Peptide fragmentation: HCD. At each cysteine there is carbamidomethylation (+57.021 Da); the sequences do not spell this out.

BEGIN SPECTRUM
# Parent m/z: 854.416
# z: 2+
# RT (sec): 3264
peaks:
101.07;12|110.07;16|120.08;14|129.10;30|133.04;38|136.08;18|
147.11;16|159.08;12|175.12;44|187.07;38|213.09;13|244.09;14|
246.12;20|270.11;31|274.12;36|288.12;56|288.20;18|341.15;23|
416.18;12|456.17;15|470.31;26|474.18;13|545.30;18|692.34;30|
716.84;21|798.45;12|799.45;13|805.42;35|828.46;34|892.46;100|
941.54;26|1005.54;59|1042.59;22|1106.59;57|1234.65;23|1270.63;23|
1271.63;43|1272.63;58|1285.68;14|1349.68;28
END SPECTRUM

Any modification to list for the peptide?
Yes, record oxidation on M11.

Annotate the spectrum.
y1 175.12 | y2 288.20 | y4 545.30 | y5 692.34 | y6 805.42 | y7 892.46 | y8 1005.54 | y9 1106.59 | y10 1234.65 | y11 1349.68 | b2 187.07 | b3 288.12 | b5 474.18 | y7-CH4SO 828.46 | y8-CH4SO 941.54 | y9-CH4SO 1042.59 | y11-CH4SO 1285.68 | b3-H2O 270.11 | b4-H2O 341.15 | b5-H2O 456.17 | a2 159.08 | DQ internal 244.09 | TADQ internal 416.18 | Q immonium 101.07

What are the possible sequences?
GETADQTLSLM(+15.99)EQLR
Conf.: secure

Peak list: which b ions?
b2, b3 and b5.